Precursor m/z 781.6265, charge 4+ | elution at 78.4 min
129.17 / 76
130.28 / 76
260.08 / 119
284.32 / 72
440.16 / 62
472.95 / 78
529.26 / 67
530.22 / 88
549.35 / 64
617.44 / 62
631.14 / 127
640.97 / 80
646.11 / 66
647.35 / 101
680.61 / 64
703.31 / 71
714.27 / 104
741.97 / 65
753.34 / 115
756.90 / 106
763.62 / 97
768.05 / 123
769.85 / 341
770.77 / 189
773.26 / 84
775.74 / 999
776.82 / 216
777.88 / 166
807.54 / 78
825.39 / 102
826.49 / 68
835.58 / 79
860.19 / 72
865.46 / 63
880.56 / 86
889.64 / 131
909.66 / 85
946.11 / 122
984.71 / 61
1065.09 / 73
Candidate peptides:
* WKEIELDDGM(ox)IEVDDAIDANGKQFDLK [highly likely, 90%]
Mods: oxidation on M10
Error: +0.5 ppm
Bonds covered: 4 of 26
Protein match: PepSY domain-containing protein (BK022_25465, A0A1S1P009)
Residues: 46-72
Organism: Methylorubrum extorquens
Measured neutral mass: 3122.477 Da
Stretches of unproven order: W1-M10, E12-N20, G21-D25, L26-K27
Marked peaks:
ion	m/z
y1-H2O	129.17
y2	260.08
a4	529.26
b10 2+	617.44
y17 3+	631.14
y21-H2O 3+	769.85
y14 2+ or y21 3+	775.74
y15 2+ or b22 3+	825.39
y7	835.58
y16-H2O 2+	880.56
y16 2+	889.64
y17 2+	946.11

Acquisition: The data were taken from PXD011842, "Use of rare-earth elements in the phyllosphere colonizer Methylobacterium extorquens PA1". Organism(s): Methylorubrum extorquens PA1. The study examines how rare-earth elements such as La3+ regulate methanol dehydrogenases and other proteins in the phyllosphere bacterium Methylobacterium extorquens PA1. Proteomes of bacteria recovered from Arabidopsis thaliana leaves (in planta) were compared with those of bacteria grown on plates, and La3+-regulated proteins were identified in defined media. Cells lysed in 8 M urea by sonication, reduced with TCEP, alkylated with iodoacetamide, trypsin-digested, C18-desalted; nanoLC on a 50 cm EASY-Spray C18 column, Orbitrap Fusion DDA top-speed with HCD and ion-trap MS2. The sample: strain: PA1; material: bacterial cells; setting: in planta (Arabidopsis thaliana phyllosphere). Proteins were proteolysed with trypsin. For these measurements the instrument was Orbitrap Fusion and fragmentation was done by HCD. Low-resolution MS/MS; allow 0.5 m/z on fragment masses.